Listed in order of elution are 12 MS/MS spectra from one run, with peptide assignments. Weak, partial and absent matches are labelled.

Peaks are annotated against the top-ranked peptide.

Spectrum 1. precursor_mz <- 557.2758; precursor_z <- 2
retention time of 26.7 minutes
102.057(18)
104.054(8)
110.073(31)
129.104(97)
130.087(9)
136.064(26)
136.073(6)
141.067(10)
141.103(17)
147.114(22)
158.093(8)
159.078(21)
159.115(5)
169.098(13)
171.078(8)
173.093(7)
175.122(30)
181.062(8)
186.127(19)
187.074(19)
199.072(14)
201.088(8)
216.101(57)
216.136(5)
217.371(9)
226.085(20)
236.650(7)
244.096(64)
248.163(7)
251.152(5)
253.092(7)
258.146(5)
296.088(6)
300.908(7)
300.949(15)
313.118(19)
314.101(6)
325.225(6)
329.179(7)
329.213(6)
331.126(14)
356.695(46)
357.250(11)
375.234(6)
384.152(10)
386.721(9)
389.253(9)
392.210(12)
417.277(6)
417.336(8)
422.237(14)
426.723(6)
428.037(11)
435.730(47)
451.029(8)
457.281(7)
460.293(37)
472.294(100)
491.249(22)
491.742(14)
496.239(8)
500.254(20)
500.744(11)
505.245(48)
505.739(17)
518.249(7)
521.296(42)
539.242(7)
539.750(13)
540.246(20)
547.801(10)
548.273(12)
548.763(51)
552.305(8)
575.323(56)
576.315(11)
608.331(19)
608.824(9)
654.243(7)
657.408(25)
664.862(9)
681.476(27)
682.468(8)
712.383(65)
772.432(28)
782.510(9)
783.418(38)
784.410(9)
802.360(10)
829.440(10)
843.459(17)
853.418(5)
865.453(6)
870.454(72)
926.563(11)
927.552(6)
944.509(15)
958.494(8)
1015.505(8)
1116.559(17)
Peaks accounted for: 175.122 (y1 +R); 389.253 (y3 +TL); 460.293 (y4 +A); 575.323 (y5 +D); 712.383 (y6 +H); 356.695 (y6++); 783.418 (y7 +A); 392.210 (y7++); 870.454 (y8 +S); 435.730 (y8++); 500.254 (y9++ +E); 244.096 (b2 +NE); 331.126 (b3 +S); 158.093 (y1-NH3); 853.418 (y8-NH3); 426.723 (y8-H2O++); 491.249 (y9-H2O++); 491.742 (y9-NH3++); 226.085 (b2-H2O); 313.118 (b3-H2O); 314.101 (b3-NH3); 384.152 (b4-H2O); 216.101 (a2); 548.273 (parent-H2O++); 548.763 (parent-NH3++); 141.067 (int(SA-H2O)); 159.078 (int(SA)); 173.093 (int(AT)); 187.074 (int(DA)); 102.057 (imm E); 110.073 (imm H)
What it could be:
1. NESAHDATLR (0.99)

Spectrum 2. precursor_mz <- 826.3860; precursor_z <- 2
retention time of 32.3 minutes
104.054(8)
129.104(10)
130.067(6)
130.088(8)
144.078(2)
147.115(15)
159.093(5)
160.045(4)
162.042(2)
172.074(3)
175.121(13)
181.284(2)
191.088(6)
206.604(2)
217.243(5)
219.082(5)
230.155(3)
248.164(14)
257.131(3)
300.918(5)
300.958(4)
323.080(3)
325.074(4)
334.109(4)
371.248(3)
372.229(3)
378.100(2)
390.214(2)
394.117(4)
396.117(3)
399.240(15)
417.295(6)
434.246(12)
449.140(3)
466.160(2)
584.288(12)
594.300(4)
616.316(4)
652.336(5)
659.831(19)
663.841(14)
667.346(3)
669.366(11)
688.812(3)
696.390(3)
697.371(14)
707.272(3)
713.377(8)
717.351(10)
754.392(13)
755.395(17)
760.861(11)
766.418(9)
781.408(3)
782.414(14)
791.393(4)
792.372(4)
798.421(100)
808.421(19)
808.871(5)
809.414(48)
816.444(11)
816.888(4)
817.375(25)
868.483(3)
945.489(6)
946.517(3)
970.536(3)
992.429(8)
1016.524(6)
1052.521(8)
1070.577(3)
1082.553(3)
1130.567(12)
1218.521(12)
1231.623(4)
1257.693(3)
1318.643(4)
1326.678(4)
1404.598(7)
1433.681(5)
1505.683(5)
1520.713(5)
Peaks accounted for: 147.115 (y1 +K); 248.164 (y2 +T); 434.246 (y3 +W); 816.444 (y6 +RPE); 945.489 (y7 +E); 1016.524 (y8 +A); 1130.567 (y9 +N); 1231.623 (y10 +T); 616.316 (y10++); 1318.643 (y11 +S); 659.831 (y11++); 1433.681 (y12 +D); 717.351 (y12++); 1520.713 (y13 +S); 760.861 (y13++); 219.082 (b2 +MS); 334.109 (b3 +D); 707.272 (b7); 992.429 (b9 +ER); 1218.521 (b11 +PE); 1404.598 (b12 +W); 129.104 (y1-H2O); 130.088 (y1-NH3); 230.155 (y2-H2O); 191.088 (a2); 817.375 (parent-H2O++); 104.054 (imm M); 159.093 (imm W)
What it could be:
1. MSDSTNAERPEWTK (0.99)

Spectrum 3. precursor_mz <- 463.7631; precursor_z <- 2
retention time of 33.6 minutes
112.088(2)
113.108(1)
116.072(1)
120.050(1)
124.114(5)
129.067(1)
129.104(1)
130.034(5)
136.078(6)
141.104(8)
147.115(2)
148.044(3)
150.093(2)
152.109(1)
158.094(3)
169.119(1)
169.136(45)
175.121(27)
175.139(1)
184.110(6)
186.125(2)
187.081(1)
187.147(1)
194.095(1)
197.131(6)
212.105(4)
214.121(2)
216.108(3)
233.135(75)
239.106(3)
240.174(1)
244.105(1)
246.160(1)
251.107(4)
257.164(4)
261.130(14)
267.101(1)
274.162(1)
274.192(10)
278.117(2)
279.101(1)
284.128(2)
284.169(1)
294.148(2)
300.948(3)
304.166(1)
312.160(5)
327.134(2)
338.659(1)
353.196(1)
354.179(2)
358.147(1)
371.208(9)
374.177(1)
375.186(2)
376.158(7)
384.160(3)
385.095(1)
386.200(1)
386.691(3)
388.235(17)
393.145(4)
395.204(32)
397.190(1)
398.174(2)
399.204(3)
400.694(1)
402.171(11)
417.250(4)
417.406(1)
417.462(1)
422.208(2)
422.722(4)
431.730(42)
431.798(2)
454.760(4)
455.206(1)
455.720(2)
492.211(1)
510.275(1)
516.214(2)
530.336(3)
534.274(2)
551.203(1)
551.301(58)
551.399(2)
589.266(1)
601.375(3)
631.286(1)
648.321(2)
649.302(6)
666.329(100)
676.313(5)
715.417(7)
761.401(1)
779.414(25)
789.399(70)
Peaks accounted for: 175.121 (y1 +R); 304.166 (y2 +E); 417.250 (y3 +L); 530.336 (y4 +L); 601.375 (y5 +A); 715.417 (y6 +N); 212.105 (b2 +QT[-18.0106]); 397.190 (b4 +NA); 510.275 (b5 +L); 158.094 (y1-NH3); 257.164 (y4-NH3++); 194.095 (b2-H2O); 184.110 (a2); 454.760 (parent-H2O++); 112.088 (imm R-NH3)
What it could be:
1. QT[-18.0106]NALLER (0.40)

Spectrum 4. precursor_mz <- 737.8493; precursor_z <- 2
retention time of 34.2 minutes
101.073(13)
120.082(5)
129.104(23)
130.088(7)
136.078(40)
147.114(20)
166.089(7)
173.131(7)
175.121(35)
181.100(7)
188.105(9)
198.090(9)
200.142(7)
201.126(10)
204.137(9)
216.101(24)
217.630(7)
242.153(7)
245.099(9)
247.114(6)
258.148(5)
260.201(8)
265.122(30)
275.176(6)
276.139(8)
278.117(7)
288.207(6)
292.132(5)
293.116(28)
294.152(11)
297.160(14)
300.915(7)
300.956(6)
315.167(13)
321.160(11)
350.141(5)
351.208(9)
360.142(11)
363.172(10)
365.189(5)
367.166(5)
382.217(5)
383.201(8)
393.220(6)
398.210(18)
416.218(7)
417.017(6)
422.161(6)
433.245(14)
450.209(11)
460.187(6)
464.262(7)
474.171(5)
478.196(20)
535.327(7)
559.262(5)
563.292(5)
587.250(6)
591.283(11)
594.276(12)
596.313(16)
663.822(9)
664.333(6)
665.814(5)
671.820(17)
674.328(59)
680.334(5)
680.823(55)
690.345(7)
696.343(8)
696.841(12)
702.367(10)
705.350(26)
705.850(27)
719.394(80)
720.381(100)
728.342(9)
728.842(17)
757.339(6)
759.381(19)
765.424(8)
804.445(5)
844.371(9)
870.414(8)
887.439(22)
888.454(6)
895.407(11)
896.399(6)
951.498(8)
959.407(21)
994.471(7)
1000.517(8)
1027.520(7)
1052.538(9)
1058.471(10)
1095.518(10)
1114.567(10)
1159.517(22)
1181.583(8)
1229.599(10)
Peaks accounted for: 147.114 (y1 +K); 275.176 (y2 +Q); 433.245 (y4 +GT); 596.313 (y5 +Y); 759.381 (y6 +Y); 887.439 (y7 +Q); 1000.517 (y8 +I); 1114.567 (y9 +N); 1229.599 (y10 +D); 663.822 (y11++ +P); 245.099 (b2 +M[+15.9949]P); 474.171 (b4 +DN); 587.250 (b5 +I); 129.104 (y1-H2O); 130.088 (y1-NH3); 258.148 (y2-NH3); 416.218 (y4-NH3); 870.414 (y7-NH3); 181.100 (b2-CH4SO); 559.262 (a5); 705.350 (parent-CH4SO++); 728.342 (parent-H2O++); 728.842 (parent-NH3++); 101.073 (imm Q); 136.078 (imm Y); 705.850 (parent-CH4SO++ isotope)
What it could be:
1. M[+15.9949]PDNIQYYGTQK as its M+1 isotope (0.90)
2. MP[+15.9949]DNIQYYGTQK as its M+1 isotope (0.05)
These differ only in where the modification sits.

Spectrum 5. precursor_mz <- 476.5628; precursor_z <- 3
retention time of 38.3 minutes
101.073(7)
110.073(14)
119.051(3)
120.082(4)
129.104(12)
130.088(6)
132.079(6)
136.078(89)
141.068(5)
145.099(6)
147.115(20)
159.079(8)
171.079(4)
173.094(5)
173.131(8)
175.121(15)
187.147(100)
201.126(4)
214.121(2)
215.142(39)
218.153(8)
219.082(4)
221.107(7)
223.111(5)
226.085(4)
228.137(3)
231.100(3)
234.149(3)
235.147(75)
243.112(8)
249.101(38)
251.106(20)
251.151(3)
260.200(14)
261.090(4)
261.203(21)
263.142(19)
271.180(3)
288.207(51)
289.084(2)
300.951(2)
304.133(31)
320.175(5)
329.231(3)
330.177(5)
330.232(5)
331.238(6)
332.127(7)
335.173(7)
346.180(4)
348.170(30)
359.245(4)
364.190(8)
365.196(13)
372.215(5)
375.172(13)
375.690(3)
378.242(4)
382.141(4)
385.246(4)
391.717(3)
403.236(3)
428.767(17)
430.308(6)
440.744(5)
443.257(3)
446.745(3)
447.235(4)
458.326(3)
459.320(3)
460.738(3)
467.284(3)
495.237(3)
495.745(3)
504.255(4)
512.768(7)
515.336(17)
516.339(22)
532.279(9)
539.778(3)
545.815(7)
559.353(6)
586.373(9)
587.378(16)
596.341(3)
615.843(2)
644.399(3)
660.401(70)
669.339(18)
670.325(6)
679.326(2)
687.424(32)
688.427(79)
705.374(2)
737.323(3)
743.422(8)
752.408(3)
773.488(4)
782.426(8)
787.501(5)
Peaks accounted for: 175.121 (y1 +R); 288.207 (y2 +L); 403.236 (y3 +D); 532.279 (y4 +E); 669.339 (y5 +H); 335.173 (y5++); 782.426 (y6 +L); 391.717 (y6++); 447.235 (y7++ +Q[-17.0265]); 504.255 (y8++ +N); 539.778 (y9++ +A); 271.180 (y2-NH3); 495.745 (y8-NH3++); 332.127 (b3-H2O); 159.079 (a2); 382.141 (int(HED)); 110.073 (imm H); 136.078 (imm Y)
What it could be:
1. ADYANQ[-17.0265]LHEDLR (0.55)
2. ADYAN[-17.0265]QLHEDLR (0.20)
These differ only in where the modification sits.

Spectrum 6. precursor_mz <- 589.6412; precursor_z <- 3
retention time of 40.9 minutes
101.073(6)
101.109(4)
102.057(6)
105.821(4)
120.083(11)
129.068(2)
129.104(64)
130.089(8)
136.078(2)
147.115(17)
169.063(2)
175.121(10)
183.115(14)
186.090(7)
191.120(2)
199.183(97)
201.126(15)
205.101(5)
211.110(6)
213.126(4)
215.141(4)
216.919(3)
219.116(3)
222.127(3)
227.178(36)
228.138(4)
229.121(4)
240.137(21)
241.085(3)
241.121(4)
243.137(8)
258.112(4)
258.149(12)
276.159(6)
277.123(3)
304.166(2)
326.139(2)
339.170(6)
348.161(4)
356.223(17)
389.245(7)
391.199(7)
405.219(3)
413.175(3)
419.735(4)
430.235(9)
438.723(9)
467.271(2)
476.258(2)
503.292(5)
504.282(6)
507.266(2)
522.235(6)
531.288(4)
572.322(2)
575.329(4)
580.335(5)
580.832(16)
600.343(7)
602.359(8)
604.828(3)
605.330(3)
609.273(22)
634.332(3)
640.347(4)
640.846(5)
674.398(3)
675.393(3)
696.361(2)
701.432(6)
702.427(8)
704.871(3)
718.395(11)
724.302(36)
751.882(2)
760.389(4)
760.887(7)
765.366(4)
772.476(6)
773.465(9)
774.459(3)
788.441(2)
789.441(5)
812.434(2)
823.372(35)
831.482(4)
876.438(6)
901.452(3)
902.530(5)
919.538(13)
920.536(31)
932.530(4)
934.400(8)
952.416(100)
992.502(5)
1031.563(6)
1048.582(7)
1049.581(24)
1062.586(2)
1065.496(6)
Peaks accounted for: 175.121 (y1 +R); 718.395 (y6); 831.482 (y7 +L); 932.530 (y8 +T); 531.288 (y9++ +E); 604.828 (y10++ +F); 640.347 (y11++ +A); 704.871 (y12++ +E); 229.121 (b2 +EV); 696.361 (y12-NH3++); 760.389 (y13-NH3++); 211.110 (b2-H2O); 339.170 (b3-H2O); 102.057 (a1); 201.126 (a2); 101.073 (imm Q); 101.109 (imm K); 120.083 (imm F); 605.330 (y10++ isotope); 640.846 (y11++ isotope); 760.887 (y13-NH3++ isotope)
What it could be:
1. EVQEAFETLGTEQKR as its M+2 isotope (0.90)

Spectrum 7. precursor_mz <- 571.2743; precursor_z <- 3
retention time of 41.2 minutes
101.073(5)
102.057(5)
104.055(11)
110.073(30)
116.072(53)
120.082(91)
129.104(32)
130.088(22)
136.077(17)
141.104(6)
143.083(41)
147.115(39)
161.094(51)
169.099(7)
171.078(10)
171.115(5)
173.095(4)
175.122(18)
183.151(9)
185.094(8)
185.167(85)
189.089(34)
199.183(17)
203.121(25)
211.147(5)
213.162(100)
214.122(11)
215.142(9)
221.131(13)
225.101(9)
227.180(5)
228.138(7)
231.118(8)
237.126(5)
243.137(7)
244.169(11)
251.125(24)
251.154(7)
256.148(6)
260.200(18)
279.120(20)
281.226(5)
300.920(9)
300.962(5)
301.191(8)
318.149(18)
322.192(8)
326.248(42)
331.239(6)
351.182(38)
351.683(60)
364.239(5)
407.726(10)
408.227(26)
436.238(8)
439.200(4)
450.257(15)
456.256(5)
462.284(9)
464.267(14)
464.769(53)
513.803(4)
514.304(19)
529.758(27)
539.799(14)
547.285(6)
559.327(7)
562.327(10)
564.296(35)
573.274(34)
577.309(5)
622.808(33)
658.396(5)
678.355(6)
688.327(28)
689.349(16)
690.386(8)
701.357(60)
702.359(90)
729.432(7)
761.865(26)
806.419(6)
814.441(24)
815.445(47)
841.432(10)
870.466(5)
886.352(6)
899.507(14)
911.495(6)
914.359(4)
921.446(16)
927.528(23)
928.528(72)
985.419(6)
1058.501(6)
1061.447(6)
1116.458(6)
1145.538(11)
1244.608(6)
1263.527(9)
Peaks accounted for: 147.115 (y1 +K); 260.200 (y2 +I); 331.239 (y3 +A); 462.284 (y4 +M); 577.309 (y5 +D); 678.355 (y6 +T); 806.419 (y7 +Q); 921.446 (y8 +D); 1058.501 (y9 +H); 529.758 (y9++); 1145.538 (y10 +S); 573.274 (y10++); 1244.608 (y11 +V); 622.808 (y11++); 688.327 (y12++ +M); 761.865 (y13++ +F); 189.089 (b2 +ST); 129.104 (y1-H2O); 130.088 (y1-NH3); 171.078 (b2-H2O); 318.149 (b3-H2O); 161.094 (a2); 439.200 (int(VSHD)); 101.073 (imm Q); 104.055 (imm M); 110.073 (imm H); 120.082 (imm F)
What it could be:
1. STFMVSHDQTDMAIK as its M+1 isotope (0.99)

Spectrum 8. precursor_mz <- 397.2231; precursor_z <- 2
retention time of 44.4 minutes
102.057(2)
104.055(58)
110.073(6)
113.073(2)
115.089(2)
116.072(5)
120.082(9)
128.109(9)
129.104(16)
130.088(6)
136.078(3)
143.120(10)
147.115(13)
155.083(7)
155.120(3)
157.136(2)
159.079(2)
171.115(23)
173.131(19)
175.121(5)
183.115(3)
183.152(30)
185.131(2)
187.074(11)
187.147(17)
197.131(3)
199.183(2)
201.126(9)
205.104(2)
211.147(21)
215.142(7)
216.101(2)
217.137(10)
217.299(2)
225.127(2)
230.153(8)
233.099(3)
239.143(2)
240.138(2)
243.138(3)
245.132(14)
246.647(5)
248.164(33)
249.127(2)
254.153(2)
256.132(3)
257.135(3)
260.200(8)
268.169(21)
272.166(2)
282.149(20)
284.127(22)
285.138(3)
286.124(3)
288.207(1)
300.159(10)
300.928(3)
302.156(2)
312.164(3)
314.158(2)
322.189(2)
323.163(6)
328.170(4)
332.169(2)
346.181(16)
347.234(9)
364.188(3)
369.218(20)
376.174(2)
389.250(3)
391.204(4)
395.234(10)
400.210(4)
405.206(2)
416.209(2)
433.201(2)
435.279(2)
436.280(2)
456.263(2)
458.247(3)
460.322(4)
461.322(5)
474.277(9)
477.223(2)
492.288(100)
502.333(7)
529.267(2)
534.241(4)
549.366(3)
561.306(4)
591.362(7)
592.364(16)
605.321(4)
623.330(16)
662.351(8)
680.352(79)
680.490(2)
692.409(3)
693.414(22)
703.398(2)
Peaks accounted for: 147.115 (y1 +K); 248.164 (y2 +T); 395.234 (y3 +F); 492.288 (y4 +P); 246.647 (y4++); 623.330 (y5 +M); 680.352 (y6 +G); 171.115 (b2 +LG); 302.156 (b3 +M); 129.104 (y1-H2O); 130.088 (y1-NH3); 230.153 (y2-H2O); 474.277 (y4-H2O); 605.321 (y5-H2O); 332.169 (y6-NH3++); 143.120 (a2); 217.137 (int(PF-CO)); 245.132 (int(PF)); 249.127 (int(FT)); 286.124 (int(GMP)); 328.170 (int(PFT-H2O)); 346.181 (int(PFT)); 376.174 (int(MPF)); 477.223 (int(MPFT)); 104.055 (imm M); 120.082 (imm F)
What it could be:
1. LGMPFTK (0.99)

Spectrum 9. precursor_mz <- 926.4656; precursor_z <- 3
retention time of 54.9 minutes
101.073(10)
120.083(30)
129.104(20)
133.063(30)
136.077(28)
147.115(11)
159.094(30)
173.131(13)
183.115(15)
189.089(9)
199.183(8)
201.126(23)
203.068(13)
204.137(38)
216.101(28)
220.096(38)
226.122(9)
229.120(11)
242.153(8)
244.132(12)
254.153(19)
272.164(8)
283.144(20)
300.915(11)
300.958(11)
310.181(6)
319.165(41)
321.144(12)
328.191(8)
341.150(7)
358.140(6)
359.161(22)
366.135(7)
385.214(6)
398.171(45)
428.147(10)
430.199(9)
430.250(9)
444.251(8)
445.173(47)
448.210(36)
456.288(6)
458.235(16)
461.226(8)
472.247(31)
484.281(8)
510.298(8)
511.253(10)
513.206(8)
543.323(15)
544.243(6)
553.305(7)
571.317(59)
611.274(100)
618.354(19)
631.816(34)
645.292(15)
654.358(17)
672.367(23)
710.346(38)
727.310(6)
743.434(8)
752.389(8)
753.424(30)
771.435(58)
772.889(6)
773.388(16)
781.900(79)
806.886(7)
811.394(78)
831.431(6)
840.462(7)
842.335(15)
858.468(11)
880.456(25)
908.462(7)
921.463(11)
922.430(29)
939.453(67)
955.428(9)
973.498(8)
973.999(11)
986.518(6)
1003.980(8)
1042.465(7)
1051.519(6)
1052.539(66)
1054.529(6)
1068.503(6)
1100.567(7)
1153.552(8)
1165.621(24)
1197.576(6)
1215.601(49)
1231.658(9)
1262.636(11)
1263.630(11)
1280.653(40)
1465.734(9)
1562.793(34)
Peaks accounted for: 147.115 (y1 +K); 204.137 (y2 +G); 319.165 (y3 +N[+0.9840]); 448.210 (y4 +E); 611.274 (y5 +Y); 710.346 (y6 +V); 811.394 (y7 +T); 939.453 (y8 +Q); 1052.539 (y9 +L); 1165.621 (y10 +L); 1280.653 (y11 +D); 1465.734 (y13 +GQ); 1562.793 (y14 +P); 781.900 (y14++); 1003.980 (y18++); 244.132 (b2 +DK); 359.161 (b3 +D); 472.247 (b4 +I); 571.317 (b5 +V); 672.367 (b6 +T); 771.435 (b7 +V); 858.468 (b8 +S); 1100.567 (b10 +QN); 1215.601 (b11 +D); 806.886 (b15++); 129.104 (y1-H2O); 430.199 (y4-H2O); 922.430 (y8-NH3); 461.226 (y8-H2O++); 1262.636 (y11-H2O); 1263.630 (y11-NH3); 772.889 (y14-H2O++); 773.388 (y14-NH3++); 226.122 (b2-H2O); 341.150 (b3-H2O); 553.305 (b5-H2O); 654.358 (b6-H2O); 753.424 (b7-H2O); 840.462 (b8-H2O); 444.251 (a4); 543.323 (a5); 173.131 (int(VT-CO)); 183.115 (int(VT-H2O)); 201.126 (int(VT)); 216.101 (int(SQ)); 229.120 (int(DI)); 242.153 (int(LQ)); 283.144 (int(PGQ)); 328.191 (int(DIV)); 358.140 (int(QND)); 398.171 (int(DPGQ)); 445.173 (int(SQND)); 456.288 (int(KDIV)); 101.073 (imm Q); 136.077 (imm Y)
What it could be:
1. DKDIVTVSQNDPGQDLLQTVYEN[+0.9840]GK (0.99)

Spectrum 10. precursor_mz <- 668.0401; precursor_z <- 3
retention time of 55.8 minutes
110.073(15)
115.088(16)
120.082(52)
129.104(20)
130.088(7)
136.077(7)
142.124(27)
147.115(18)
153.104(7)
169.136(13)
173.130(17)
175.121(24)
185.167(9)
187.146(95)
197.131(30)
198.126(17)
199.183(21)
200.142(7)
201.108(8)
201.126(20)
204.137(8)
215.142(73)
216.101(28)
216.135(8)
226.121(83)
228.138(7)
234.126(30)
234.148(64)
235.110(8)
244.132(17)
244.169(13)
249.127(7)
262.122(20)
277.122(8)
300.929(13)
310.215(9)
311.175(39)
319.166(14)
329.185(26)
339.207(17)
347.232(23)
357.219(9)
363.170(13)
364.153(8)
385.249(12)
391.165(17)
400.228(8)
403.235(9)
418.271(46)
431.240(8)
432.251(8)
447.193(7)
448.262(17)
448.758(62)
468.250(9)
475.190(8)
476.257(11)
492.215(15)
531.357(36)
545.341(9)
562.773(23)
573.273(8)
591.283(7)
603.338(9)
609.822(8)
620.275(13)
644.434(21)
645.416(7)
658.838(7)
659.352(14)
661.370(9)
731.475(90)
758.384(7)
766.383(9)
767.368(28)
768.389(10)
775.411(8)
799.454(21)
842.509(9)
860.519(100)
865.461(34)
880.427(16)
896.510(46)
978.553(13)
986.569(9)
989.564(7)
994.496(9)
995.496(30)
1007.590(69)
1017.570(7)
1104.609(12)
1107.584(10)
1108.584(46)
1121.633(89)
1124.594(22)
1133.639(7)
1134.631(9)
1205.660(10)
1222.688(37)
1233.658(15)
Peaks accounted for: none
What it could be: unidentified

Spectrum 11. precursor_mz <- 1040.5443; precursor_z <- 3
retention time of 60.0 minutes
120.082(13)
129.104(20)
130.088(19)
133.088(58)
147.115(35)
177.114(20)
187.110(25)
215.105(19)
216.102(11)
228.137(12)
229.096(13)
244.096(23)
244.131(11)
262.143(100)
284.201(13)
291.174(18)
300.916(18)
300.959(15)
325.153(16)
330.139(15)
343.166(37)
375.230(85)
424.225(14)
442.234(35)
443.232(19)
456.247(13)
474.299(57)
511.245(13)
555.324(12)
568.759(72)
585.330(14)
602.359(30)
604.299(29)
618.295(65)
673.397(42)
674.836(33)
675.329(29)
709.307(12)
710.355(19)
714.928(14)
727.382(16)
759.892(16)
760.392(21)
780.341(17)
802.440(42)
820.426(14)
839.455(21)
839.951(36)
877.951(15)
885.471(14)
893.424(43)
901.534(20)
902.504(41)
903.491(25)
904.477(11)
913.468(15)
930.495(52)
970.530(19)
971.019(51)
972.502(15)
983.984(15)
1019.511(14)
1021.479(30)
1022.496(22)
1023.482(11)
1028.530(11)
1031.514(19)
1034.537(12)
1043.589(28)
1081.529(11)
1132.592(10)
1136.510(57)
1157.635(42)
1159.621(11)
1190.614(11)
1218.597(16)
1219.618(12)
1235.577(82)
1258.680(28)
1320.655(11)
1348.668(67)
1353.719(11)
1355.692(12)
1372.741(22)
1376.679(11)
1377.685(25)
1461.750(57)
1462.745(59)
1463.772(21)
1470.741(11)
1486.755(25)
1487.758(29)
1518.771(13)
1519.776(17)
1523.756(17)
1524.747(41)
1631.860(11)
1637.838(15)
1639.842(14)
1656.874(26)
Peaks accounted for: 147.115 (y1 +K); 262.143 (y2 +D); 375.230 (y3 +I); 474.299 (y4 +V); 602.359 (y5 +Q); 673.397 (y6 +A); 802.440 (y7 +E); 930.495 (y8 +Q); 1043.589 (y9 +L); 1157.635 (y10 +N); 1258.680 (y11 +T); 1486.755 (y13 +NN); 1656.874 (y15 +GL); 215.105 (b2 +DV); 780.341 (b8); 893.424 (b9 +I); 1021.479 (b10 +Q); 511.245 (b10++); 1136.510 (b11 +D); 568.759 (b11++); 1235.577 (b12 +V); 618.295 (b12++); 1348.668 (b13 +L); 674.836 (b13++); 1461.750 (b14 +I); 1518.771 (b15 +G); 759.892 (b15++); 1631.860 (b16 +L); 129.104 (y1-H2O); 130.088 (y1-NH3); 244.131 (y2-H2O); 585.330 (y5-NH3); 913.468 (y8-NH3); 1355.692 (y12-NH3); 1639.842 (y15-NH3); 820.426 (y15-NH3++); 187.110 (a2); 216.102 (int(NT)); 228.137 (int(LN)); 229.096 (int(NN)); 244.096 (int(QD)); 284.201 (int(LIG)); 343.166 (int(QDV)); 442.234 (int(LQEA)); 443.232 (int(LNNT)); 760.392 (b15++ isotope); 1462.745 (b14 isotope); 1487.758 (y13 isotope); 1519.776 (b15 isotope)
What it could be:
1. DVDAGNHAIQDVLIGLNNTNLQEAQVIDK as its M+2 isotope (0.85)
2. DVDAGNHAIQDVLIGLN[+0.9840]NTNLQEAQVIDK as its M+1 isotope (0.10)
The extra dalton could be deamidation or an isotope peak.

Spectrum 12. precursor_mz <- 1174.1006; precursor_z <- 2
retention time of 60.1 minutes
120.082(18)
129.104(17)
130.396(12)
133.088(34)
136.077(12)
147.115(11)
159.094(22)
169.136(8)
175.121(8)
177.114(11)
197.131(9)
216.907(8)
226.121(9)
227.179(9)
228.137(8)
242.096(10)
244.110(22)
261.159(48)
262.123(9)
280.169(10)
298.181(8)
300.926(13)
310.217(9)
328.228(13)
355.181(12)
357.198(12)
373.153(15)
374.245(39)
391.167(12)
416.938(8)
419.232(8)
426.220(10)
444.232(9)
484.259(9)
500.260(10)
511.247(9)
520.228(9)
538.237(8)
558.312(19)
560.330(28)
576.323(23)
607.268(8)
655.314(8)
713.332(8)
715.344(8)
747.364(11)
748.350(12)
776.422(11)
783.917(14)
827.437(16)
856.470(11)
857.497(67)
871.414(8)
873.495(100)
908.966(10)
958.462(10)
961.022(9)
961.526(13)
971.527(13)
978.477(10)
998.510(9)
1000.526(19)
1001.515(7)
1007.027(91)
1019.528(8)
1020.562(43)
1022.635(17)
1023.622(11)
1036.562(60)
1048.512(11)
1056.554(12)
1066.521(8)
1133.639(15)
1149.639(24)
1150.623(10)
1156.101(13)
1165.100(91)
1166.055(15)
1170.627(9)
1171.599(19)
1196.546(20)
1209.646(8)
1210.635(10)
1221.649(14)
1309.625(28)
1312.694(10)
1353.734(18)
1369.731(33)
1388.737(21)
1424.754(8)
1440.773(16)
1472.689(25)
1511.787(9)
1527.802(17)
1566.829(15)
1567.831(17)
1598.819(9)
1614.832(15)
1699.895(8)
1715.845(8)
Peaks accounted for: 147.115 (y1 +K); 261.159 (y2 +N); 374.245 (y3 +L); 576.323 (y4 +W[+15.9949]); 776.422 (y6 +SL); 873.495 (y7 +P); 1036.562 (y8 +Y); 1149.639 (y9 +I); 1312.694 (y10 +Y); 1369.731 (y11 +G); 1440.773 (y12 +A); 1527.802 (y13 +S); 1614.832 (y14 +S); 908.966 (y16++ +TT); 244.110 (b2 +WG); 357.198 (b3 +L); 444.232 (b4 +S); 978.477 (b10); 129.104 (y1-H2O); 558.312 (y4-H2O); 856.470 (y7-NH3); 1019.528 (y8-NH3); 426.220 (b4-H2O); 715.344 (b7-H2O); 1165.100 (parent-H2O++); 280.169 (int(PSL-H2O)); 298.181 (int(PSL)); 500.260 (int(PSLW[+15.9949])); 136.077 (imm Y); 159.094 (imm W)
What it could be:
1. WGLSSTTSSAGYIYPSLW[+15.9949]LNK (0.70)

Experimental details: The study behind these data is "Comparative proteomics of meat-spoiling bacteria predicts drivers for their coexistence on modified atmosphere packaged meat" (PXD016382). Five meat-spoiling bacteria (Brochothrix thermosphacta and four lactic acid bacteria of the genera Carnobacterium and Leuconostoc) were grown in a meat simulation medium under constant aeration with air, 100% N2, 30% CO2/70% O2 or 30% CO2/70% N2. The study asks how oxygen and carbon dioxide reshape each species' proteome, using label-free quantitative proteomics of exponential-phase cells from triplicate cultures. Recorded for this sample: material: bacterial cells; medium: meat simulation medium; time: exponential growth phase. Digestion: trypsin. MS/MS on Q Exactive HF-X, fragmentation by HCD.